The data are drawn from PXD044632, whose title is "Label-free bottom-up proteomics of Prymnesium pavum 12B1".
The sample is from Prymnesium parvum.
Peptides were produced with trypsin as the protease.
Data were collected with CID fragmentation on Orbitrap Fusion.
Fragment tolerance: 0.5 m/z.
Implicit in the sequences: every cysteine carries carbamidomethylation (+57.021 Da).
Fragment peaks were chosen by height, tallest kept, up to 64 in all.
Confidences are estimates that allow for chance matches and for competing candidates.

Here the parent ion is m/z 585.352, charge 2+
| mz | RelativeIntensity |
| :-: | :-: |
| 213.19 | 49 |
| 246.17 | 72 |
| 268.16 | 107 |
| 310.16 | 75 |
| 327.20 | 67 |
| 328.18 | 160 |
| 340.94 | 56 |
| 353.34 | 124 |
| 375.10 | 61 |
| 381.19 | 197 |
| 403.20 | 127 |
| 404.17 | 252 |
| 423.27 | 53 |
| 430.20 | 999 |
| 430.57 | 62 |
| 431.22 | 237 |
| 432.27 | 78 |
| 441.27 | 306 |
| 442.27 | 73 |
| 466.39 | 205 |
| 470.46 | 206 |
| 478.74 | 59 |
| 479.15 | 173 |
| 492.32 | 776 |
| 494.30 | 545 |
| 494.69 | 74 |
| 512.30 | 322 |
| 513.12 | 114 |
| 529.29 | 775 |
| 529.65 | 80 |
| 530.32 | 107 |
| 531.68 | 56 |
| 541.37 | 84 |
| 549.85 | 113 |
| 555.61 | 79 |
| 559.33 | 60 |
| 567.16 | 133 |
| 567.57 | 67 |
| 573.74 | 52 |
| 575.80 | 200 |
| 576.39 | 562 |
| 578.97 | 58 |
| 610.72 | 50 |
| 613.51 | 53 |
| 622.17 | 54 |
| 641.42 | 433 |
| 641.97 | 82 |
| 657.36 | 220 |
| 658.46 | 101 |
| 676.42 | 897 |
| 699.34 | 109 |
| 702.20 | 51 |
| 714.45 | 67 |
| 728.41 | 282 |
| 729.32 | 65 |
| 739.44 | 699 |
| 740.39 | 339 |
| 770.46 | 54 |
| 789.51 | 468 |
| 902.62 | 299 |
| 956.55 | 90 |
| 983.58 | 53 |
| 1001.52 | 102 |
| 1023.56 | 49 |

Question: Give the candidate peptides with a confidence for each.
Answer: APVLLFPSAVR, confident

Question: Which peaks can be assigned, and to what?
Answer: y4 = 432.27, y5 = 529.29, y6 = 676.42, y7 = 789.51, y8 = 902.62, y9 = 1001.52, y10(2+) = 549.85, b3 = 268.16, b4 = 381.19, b5 = 494.30, b6 = 641.42, y3-H2O = 327.20, y3-NH3 = 328.18, y5-NH3 = 512.30, y9-H2O = 983.58, a4 = 353.34, a5 = 466.39, a6 = 613.51, prec-H2O(2+) = 576.39, y5-NH3 13C = 513.12

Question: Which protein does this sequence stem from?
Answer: 3-hydroxy-3-methylglutaryl coenzyme A reductase (AB1Y20_021027, A0AB34JIG5), residues 130 to 140.

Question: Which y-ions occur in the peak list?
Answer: y4, y5, y6, y7, y8, y9 and y10.